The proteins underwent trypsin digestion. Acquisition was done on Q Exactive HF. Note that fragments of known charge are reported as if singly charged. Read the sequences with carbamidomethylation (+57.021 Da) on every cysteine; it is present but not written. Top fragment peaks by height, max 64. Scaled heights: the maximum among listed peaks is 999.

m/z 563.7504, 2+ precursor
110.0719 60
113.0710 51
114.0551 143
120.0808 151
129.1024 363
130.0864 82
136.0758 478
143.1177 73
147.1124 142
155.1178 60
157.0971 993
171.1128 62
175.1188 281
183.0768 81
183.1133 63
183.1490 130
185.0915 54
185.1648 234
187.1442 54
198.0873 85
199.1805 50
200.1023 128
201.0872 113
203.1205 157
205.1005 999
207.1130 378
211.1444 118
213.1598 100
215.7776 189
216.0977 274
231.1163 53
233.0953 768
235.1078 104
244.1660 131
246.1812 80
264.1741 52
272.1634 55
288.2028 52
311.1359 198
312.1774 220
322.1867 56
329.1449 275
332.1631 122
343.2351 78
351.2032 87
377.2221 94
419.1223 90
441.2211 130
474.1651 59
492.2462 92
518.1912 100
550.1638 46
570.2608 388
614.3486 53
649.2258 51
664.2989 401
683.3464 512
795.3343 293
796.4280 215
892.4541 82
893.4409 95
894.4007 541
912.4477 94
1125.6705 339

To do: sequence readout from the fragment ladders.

Precursor m/z = 563.7504, charge = 2+, neutral mass = 1125.486 Da.

Starting from water plus a proton (19.018), the y series reads from the C-terminus:
y1 147.1124: +128.0946 = K
y2 246.1812: +99.0688 = V
y3 377.2221: +131.0409 = M
y4 492.2462: +115.0241 = D
y6 664.2989: +172.0527 = a gap that fits D + G (order open)
y7 795.3343: +131.0354 = M
y8 894.4007: +99.0664 = V
What remains between the final y ion and the whole peptide (MH+)? 232.09 = a gap that fits M + T (order open)

The b-ion series, read from the N-terminus, with a start of 1.007 (one proton):
b2 233.0953: +232.0880 = a gap that fits M + T (order open)
b3 332.1631: +99.0678 = V

Together the steps give [232.0880 Da]VM[172.0527 Da]DMVK, with each open stretch written as its mass.

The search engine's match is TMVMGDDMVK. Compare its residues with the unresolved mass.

TM weighs 232.088, for the gap of 232.0880.
GD weighs 172.048, for the gap of 172.0527.
Total: 1125.487 Da calculated, 1125.486 Da from the precursor.

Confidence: 99%
Annotated peaks: 129.10 is y1-H2O; 130.09 is y1-NH3; 147.11 is y1; 205.10 is a2; 233.10 is b2; 246.18 is y2; 332.16 is b3; 377.22 is y3; 419.12 is int. MGDD; 492.25 is y4; 664.30 is y6; 795.33 is y7; 894.40 is y8